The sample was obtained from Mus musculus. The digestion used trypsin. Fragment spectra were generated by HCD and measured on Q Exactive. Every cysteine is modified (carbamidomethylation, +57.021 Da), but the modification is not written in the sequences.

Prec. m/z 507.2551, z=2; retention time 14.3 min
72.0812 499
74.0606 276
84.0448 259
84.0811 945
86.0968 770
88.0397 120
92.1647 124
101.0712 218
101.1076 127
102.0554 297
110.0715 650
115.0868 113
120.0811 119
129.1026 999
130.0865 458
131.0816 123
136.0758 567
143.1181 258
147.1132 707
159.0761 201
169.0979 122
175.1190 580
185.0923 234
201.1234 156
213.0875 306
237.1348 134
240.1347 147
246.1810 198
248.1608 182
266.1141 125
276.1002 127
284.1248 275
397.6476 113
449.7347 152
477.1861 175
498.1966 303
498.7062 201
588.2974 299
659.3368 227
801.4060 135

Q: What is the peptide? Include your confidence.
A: DPAAAPATGN(+0.98)K
Match confidence: 0.95

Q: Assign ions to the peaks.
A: y1 at 147.1132, y6 at 588.2974, y7 at 659.3368, y9 at 801.4060, y10++ at 449.7347, b2 at 213.0875, b3 at 284.1248, y1-H2O at 129.1026, y1-NH3 at 130.0865, b3-H2O at 266.1141, a1 at 88.0397, a2 at 185.0923, internal-PAA at 240.1347, Imm-T at 74.0606, Imm-K-NH3 at 84.0811, Imm-K at 101.1076

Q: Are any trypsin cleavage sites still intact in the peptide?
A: No missed cleavages.

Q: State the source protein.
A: 2-oxoglutarate dehydrogenase complex component E1 (Ogdh, Q60597), residues 989 to 999 (shared; other genes: 1).